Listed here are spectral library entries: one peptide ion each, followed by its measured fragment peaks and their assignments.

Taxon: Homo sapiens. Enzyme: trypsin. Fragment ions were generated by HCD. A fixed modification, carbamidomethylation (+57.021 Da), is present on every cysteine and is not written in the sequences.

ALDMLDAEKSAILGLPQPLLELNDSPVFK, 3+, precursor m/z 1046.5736
115.088 19
120.082 9 immonium F
129.104 6 y1-H2O+
133.044 8
157.135 7 a2+
183.150 7 internal LP-CO
185.130 6 b2+
198.125 14 internal PQ-CO
211.146 15 internal LP
226.120 85 internal PQ
231.099 10
234.126 10
262.121 7
294.183 12 y2+
300.157 14 b3+
331.143 10
403.206 7 a4+
422.153 16
430.211 8
431.200 10 b4+
436.258 10 internal LPQP
453.273 8 internal PLLE
490.308 18 y4+
521.221 8
540.270 9
544.286 7 b5+
549.345 6 internal PQPLL
570.368 7
577.339 16 y5+
653.354 6
659.310 7 b6+
678.389 8 internal PQPLLE
683.451 13
686.384 36 y12++
692.366 6 y6+
714.877 8 b14++
715.380 10 b14++ iso1
790.430 11 y14-NH3++
791.447 7
798.942 44 y14++
806.411 16 y7+
859.396 10 b8+
885.479 7
919.498 17 y8+
938.522 7
998.561 10
1015.023 6
1145.563 16 b11+
1161.625 20 y10+
1179.622 8
1234.633 6
1243.674 6
1258.646 16 b12+
1315.679 9
1354.752 7 y12-NH3+
1371.761 100 y12+
1428.751 17 b14+
1467.771 6
1468.776 7 y27-NH3++
1523.819 6 b15-H2O+
1541.841 34 b15+
1596.878 54 y14+
1766.979 8 y16+
1767.960 10
Certainty: 99%

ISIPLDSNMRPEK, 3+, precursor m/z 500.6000
129.054 3
130.086 2 y1-NH3+
131.763 2
133.687 2
138.625 2
140.444 2
147.112 2 y1+
173.079 3
173.128 17 a2+
183.114 3 b2-H2O+
183.149 22 internal IP-CO
187.108 2 y3++
193.052 3
201.123 17 b2+
211.144 12 internal IP
232.002 4
273.030 12
274.013 3
296.194 4 b3-H2O+
326.171 6 internal PLD
352.976 3
396.202 5 y10+++
396.535 6 y10+++ iso1
431.211 4 y7++
496.995 5
545.270 4 y9++
585.288 13 y10-NH3++
593.796 100 y10++
650.341 12 y11++
774.391 5 y6+
848.353 6
861.419 17 y7+
959.450 4
976.443 37 y8+
1089.534 13 y9+
1186.599 6 y10+
1365.574 4
Certainty: 99%

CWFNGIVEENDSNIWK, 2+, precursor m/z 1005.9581
120.081 34 immonium F
129.103 9 y1-H2O+
130.066 65
130.087 12 y1-NH3+
136.076 8
147.113 21 y1+
159.092 7 immonium W
170.060 53
247.108 7
260.198 8
275.102 10
285.156 4 internal NGI
288.171 4
302.094 12
316.166 42 y2-NH3+
317.129 8
319.140 8 internal FNG
320.124 11
330.092 31
331.178 7
333.193 42 y2+
344.106 13
387.204 17
404.146 37
446.277 9 y3+
449.164 12
477.160 28
487.184 4
489.237 23
491.178 4
517.230 42
560.320 8 y4+
592.189 10
630.314 10
647.353 15 y5+
648.226 25 b5-NH3+
648.346 3
649.213 45
662.238 13
664.238 8
701.408 9
731.303 14
762.292 10
802.322 7
802.450 12
830.366 4
876.423 21 y7+
901.389 9
949.520 12
987.453 4 y8-H2O+
988.452 8
1116.498 9 y9-H2O+
1132.634 6
1134.509 58 y9+
1164.606 4
1197.585 4
1216.552 9 y10-NH3+
1233.579 100 y10+
1249.571 4
1346.664 9 y11+
1364.674 10
1403.673 12 y12+
1517.705 7
1518.720 11
Certainty: 95%

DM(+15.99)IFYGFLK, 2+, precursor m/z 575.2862
101.024 6
104.053 5 immonium M
120.081 43 immonium F
129.102 27 y1-H2O+
130.065 6
130.086 20 y1-NH3+
133.086 4
136.076 12 immonium Y
147.113 42 y1+
153.066 3
154.049 4
155.118 30
164.034 4
168.019 4
171.076 26
181.062 9
182.045 92
183.149 31
199.072 25 b2-CH4SO+
203.120 19
205.116 7
207.112 19
211.144 21
221.058 6
233.163 6
244.165 13
246.043 36
260.196 20 y2+
261.158 4
263.069 100 b2+
266.150 4
283.144 4
284.160 7
311.139 13
324.228 6
351.201 5
368.159 22 internal FYG
376.153 13 b3+
391.230 5
407.262 5 y3+
458.787 21
463.236 5
464.286 23 y4+
480.270 4
481.252 4
487.236 13
515.223 5
524.248 4
543.286 14 precursor-CH4SO++
592.347 7
593.344 11
600.318 5
627.348 44 y5+
679.314 4
692.675 4
705.415 5
706.435 24
774.417 63 y6+
819.512 13
826.383 4
887.503 50 y7+
916.562 16
917.567 18
918.570 24
Certainty: 99%